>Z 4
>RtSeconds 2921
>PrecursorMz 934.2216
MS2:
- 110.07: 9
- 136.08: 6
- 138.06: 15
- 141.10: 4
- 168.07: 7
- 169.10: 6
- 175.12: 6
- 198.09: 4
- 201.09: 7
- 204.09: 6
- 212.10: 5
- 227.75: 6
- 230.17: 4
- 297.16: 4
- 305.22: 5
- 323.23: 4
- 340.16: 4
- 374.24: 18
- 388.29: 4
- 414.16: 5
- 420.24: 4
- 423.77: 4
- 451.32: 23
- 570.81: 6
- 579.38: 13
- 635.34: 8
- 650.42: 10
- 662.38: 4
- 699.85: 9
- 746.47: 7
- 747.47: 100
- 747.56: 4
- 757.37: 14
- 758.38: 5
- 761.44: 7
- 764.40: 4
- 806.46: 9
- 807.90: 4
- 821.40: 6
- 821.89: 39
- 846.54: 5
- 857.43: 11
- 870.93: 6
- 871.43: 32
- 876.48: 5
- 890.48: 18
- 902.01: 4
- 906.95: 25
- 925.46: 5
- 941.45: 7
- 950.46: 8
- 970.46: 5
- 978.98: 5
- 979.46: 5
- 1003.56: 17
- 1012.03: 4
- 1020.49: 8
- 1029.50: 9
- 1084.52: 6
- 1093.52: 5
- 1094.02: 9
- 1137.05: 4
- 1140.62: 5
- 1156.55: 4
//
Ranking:
* (+304.21)-DEIVEIHEEN(+0.98)EVASGTQSGGTEAEAVPAQK(+304.21) - 98%
Precursor mass error: +2.9 ppm | Backbone bonds with an ion: 21 of 29 | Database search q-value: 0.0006 | Source protein: A-kinase anchor protein 12 (AKAP12, Q02952) | Location: 1189-1218 | Precursor neutral mass: 3732.857 Da
Fragment ions:
110.07  Imm-H
141.10  internal PA-CO
169.10  internal PA
201.09  internal EA
297.16  internal PAQ
305.22  intact tag
374.24  y4(2+)
420.24  b1
423.77  y5(2+)
451.32  y1
570.81  b7(2+)
579.38  y2
635.34  b8(2+)
650.42  y3
699.85  b9(2+)
747.47  y4
757.37  b10(2+)
761.44  b4
821.89  b11(2+)
846.54  y5
871.43  b12(2+)
890.48  b5
906.95  b13(2+)
941.45  b14-H2O(2+)
950.46  b14(2+)
970.46  b15-NH3(2+)
978.98  b15(2+)
1003.56  b6
1020.49  b16-H2O(2+)
1029.50  b16(2+)
1084.52  b17-H2O(2+)
1093.52  b17(2+)
1094.02  b17(2+) isotope
1137.05  b18(2+)
1140.62  b7
1156.55  b19-H2O(2+)

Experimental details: The sample originates from Homo sapiens. The protease here was trypsin. Dissociation method: HCD.